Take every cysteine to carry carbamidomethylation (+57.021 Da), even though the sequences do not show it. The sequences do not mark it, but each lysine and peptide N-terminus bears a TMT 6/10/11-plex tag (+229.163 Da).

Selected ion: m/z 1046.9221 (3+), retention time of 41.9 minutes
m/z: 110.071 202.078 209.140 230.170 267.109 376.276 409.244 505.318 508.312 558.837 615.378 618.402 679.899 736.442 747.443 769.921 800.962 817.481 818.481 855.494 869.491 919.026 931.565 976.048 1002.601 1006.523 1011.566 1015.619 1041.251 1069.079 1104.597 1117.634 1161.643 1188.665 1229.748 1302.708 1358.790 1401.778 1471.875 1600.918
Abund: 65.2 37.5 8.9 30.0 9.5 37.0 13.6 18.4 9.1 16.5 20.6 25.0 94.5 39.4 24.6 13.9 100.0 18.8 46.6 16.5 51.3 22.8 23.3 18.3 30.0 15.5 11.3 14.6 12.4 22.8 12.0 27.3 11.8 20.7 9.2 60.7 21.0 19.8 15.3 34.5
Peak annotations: 110.071 = Imm-H; 230.170 = tag ion; 267.109 = internal-EH; 376.276 = y1; 409.244 = b3++; 505.318 = y2; 508.312 = b5++; 558.837 = b6++; 615.378 = b7++; 618.402 = y3; 679.899 = b8++; 736.442 = b9++; 747.443 = y4; 769.921 = y12++; 800.962 = b10++; 817.481 = b3; 818.481 = y5; 869.491 = b11++; 919.026 = b12++; 931.565 = y6; 976.048 = b13++; 1002.601 = y7; 1011.566 = b14++; 1015.619 = b5; 1041.251 = p-NH3+++; 1069.079 = b15++; 1104.597 = b16++; 1117.634 = y8; 1161.643 = y19++; 1188.665 = y9; 1229.748 = b7; 1302.708 = y10; 1358.790 = b8; 1401.778 = y11; 1471.875 = b9; 1600.918 = b10
Best candidate: DKDVVTIEIEHVNADALAELEK (strong) or KDDVVTIEIEHVNADALAELEK (very weak)
Elemental formula: C130[13C]12H235N30[15N]3O45
Mass error: +0.5 ppm
Share of listed intensity explained: 93%
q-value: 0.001
Protein: N5-carboxyaminoimidazole ribonucleotide synthase (purK, A0AAD0YS63)
Order taken from the database: D1-D3

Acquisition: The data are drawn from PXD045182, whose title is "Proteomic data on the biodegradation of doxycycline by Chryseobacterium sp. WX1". Organism(s): Chryseobacterium sp. P567. Experimental condition: strain: WX1; material: cells; time: 24 h; medium: doxycycline degradation medium. Peptides were produced with trypsin as the protease. Data were collected with HCD fragmentation on Orbitrap Exploris 480.